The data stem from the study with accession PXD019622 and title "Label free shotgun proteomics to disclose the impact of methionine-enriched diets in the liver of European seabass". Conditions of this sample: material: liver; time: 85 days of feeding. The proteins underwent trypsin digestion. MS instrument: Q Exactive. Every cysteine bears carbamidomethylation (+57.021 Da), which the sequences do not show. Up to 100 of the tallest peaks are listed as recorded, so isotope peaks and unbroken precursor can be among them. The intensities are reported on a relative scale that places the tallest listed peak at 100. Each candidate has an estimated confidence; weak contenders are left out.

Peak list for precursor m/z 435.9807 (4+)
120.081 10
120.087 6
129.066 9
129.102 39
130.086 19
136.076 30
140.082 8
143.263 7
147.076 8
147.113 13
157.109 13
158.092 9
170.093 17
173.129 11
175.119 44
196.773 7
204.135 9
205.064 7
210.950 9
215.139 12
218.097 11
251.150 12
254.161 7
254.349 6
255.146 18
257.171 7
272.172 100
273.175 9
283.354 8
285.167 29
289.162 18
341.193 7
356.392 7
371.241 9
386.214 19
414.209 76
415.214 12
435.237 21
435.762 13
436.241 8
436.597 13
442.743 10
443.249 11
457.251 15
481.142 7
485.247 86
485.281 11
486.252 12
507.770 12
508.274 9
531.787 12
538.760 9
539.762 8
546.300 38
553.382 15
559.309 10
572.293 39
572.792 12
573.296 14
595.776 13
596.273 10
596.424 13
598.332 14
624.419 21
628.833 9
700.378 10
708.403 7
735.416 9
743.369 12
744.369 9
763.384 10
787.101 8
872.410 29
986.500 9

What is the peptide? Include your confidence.
- RQEALEEQSRLEPR (prob. 99%)

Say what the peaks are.
y1 +R	175.119
y2 +P	272.172
y7++	443.249
y8++ +E	507.770
y9++ +E	572.293
y10++ +L	628.833
b2 +RQ	285.167
b3 +E	414.209
b4 +A	485.247
b5 +L	598.332
y1-H2O	157.109
y1-NH3	158.092
y2-H2O	254.161
y2-NH3	255.146
a2	257.171
a3	386.214
a4	457.251
internal-QSRL	485.281
y2 M+1	273.175
b3 M+1	415.214
b4 M+1	486.252
y8++ M+1	508.274
y9++ M+1	572.792
y9++ M+2	573.296

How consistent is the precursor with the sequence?
m/z (calc) = 435.9801; error = +1.3 ppm.

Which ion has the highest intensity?
Identity of m/z 272.172: y2 - the last 2 residues (PR), charge 1+.

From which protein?
CDK5 regulatory subunit associated protein 3 (cdk5rap3, A0A8C4IG65), residues 455 to 468.